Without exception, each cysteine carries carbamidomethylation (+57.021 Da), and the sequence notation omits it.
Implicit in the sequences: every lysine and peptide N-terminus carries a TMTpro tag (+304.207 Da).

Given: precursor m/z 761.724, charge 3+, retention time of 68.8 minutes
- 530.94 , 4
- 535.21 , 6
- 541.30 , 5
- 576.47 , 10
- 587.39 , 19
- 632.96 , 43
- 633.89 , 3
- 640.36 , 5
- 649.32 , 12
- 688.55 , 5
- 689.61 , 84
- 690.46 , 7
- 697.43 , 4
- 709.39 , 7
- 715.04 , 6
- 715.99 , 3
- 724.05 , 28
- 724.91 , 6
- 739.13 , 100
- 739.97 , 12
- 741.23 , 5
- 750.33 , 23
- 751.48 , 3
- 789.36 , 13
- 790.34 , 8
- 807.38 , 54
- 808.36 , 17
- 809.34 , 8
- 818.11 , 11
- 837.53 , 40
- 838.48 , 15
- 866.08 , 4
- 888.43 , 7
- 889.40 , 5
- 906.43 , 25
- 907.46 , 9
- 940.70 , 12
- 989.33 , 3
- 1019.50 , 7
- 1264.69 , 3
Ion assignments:
y(4) 535.21
y(5) +N 649.32
y(6) +T 750.33
y(7) +G 807.38
y(8) +V 906.43
y(9) +L 1019.50
y(13)++ 724.05
b(3) +YLQ 709.39
b(4) +Q 837.53
b(7)++ +PGC 576.47
b(8) +L 1264.69
b(8)++ 632.96
b(9)++ +L 689.61
b(10)++ +V 739.13
b(12)++ +GT 818.11
b(14)++ +NM 940.70
y(7)-H2O 789.36
y(8)-H2O 888.43
y(13)-H2O++ 715.04
b(13)-H2O++ 866.08
y(6) isotope 751.48
y(7) isotope 808.36
b(4) isotope 838.48
y(8) isotope 907.46
Best candidate: YLQQPGCLLVGTNMDNR
Match confidence: 0.99
Chemical formula: C91[13C]7H160N26[15N]2O30S2
Calculated mass: 2282.1472 Da
Share of listed intensity explained: 84%
Bond coverage: 10 of 16
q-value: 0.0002
Protein match: Glycerol-3-phosphate phosphatase (PGP, A6NDG6)
Position in protein: 187-203
Taxon: Homo sapiens
Precursor neutral mass: 2282.150 Da
Stretches of unproven order: Y1-Q3, P5-C7, D15-R17

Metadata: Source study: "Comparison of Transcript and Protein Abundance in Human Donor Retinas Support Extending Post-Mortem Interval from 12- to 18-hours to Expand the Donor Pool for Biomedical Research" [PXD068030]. The biological material was derived from Homo sapiens. The study tested whether extending the post-mortem interval from 12 to 18 hours changes transcript and protein abundance in human donor retinas. Paired eyes from 7 donors were used: the right eye retina was preserved at 12 hours and the left eye at 18 hours. Proteins were measured by TMTpro 16-plex quantitative proteomics, with all samples in one multiplex split into high-pH fractions. Experimental condition: material: retina (macular punch inferior to fovea); mixed in multiplex: post-mortem interval 12 h and 18 h, 7 donors; fraction: high pH fraction 29% acetonitrile. Digestion protease: trypsin. Setup: Orbitrap Eclipse, CID. Expect fragment mass errors of up to 0.5 m/z.